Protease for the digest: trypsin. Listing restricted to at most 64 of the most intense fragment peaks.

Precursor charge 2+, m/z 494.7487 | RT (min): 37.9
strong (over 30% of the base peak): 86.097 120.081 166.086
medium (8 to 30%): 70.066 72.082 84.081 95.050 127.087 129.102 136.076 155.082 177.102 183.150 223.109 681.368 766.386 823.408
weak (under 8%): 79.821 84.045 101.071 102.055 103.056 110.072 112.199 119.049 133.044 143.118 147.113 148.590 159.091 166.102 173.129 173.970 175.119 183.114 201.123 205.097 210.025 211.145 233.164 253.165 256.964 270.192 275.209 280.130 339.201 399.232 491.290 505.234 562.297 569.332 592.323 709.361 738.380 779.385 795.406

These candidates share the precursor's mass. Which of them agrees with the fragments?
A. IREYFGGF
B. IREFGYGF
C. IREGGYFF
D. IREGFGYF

A = IREYFGGF. For the b and y ions, the match counts are 9 for A, 6 for B, 4 for C and 4 for D.

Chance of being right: 99%
Ion assignments: y1 +F (166.086), y2 +G (223.109), y3 +G (280.130), b2 +IR (270.192), b3 +E (399.232), b4 +Y (562.297), b5 +F (709.361), b6 +G (766.386), b7 +G (823.408), y2-H2O (205.097), b2-NH3 (253.165), a5 (681.368), Imm-E-H2O (84.045), Imm-L/I (86.097), Imm-E (102.055), Imm-F (120.081), Imm-Y (136.076)